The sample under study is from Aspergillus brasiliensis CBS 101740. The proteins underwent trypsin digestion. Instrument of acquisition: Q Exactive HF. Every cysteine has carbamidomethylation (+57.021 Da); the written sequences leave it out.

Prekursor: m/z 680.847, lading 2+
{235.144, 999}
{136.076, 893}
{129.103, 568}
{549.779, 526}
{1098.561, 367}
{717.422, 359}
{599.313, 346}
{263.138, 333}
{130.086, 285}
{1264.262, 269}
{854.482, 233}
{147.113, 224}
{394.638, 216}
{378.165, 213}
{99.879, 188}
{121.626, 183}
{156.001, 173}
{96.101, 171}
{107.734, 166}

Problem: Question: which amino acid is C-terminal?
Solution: K (lysine).

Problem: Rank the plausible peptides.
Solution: YVDEHSKNQLK (99%)

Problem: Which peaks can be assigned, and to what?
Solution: y_1-18 at 129.10; y_1-17 at 130.09; immonium Y at 136.08; y_1 at 147.11; a_2 at 235.14; b_2 at 263.14; b_3 at 378.17; y_9(2+) at 549.78; y_10(2+) at 599.31; y_6 at 717.42; y_7 at 854.48; y_9 at 1098.56